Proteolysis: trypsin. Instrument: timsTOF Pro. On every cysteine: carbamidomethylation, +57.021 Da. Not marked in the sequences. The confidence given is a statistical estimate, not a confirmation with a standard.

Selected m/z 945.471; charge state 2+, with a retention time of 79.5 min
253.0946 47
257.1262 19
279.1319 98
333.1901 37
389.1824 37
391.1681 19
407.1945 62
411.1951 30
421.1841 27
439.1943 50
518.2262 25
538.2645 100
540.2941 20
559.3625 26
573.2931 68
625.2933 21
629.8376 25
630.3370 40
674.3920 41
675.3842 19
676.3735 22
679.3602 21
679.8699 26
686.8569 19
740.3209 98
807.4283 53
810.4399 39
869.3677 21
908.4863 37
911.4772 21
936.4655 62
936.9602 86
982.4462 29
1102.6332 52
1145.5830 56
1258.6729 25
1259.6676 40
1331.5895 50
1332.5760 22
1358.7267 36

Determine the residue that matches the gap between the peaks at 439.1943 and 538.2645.
The gap amounts to 99.0702; the matching residue is valine (V) at residue mass 99.0684.

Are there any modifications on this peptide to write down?
Negative.

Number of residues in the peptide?
A total of 16 residues.

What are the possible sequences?
HDSVVSDEIAYDLLWK, 0.99

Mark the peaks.
b5 = 538.26, b7 = 740.32, parent-NH3++ = 936.96, parent-H2O++ = 936.47, b12 = 1331.59, b4 = 439.19, b2 = 253.09, y5 = 674.39, y7 = 908.49, y2 = 333.19, b9 = 982.45, b4-H2O = 421.18, y4 = 559.36, b8 = 869.37, b6 = 625.29

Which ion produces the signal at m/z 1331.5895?
m/z 1331.5895, ion b12, the first 12 residues (HDSVVSDEIAYD), charge 1+.

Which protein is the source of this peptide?
glutamate--cysteine ligase (QVE165_LOCUS22436, A0A814S4C1, Adineta steineri), residues 593 to 608 (not unique: other genes encoding it, 6).

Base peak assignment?
m/z 538.2645, ion b5, the first 5 residues (HDSVV), charge 1+.

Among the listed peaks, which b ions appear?
b2, b4, b5, b6, b7, b8, b9 and b12.